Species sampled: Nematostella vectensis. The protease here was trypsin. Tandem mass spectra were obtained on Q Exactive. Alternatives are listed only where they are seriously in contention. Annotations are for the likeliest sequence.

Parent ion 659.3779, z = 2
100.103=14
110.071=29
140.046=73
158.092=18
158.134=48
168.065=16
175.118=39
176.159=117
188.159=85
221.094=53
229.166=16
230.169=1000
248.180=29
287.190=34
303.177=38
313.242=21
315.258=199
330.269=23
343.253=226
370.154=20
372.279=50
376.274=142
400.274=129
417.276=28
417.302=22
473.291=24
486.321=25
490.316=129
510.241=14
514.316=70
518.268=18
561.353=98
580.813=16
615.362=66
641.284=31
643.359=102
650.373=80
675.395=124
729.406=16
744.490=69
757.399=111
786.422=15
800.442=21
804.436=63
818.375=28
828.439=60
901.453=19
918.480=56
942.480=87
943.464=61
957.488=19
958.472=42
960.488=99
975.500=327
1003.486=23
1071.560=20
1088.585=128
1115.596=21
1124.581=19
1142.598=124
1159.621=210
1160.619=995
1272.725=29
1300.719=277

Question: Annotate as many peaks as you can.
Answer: [(376.274, "y1 +K[+229.1629]"), (490.316, "y2 +N"), (561.353, "y3 +A"), (675.395, "y4 +N"), (804.436, "y5 +E"), (918.480, "y6 +N"), (975.500, "y7 +G"), (343.253, "b1 +[+229.1629]-I"), (400.274, "b2 +G"), (514.316, "b3 +N"), (643.359, "b4 +E"), (757.399, "b5 +N"), (828.439, "b6 +A"), (942.480, "b7 +N"), (473.291, "y2-NH3"), (786.422, "y5-H2O"), (901.453, "y6-NH3"), (957.488, "y7-H2O"), (958.472, "y7-NH3"), (315.258, "a1"), (372.279, "a2"), (486.321, "a3"), (615.362, "a4"), (729.406, "a5"), (800.442, "a6"), (650.373, "precursor-H2O++"), (230.169, "whole tag")]

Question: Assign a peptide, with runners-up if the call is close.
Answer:
1. [+229.1629]-IGNENANK[+229.1629] (99%)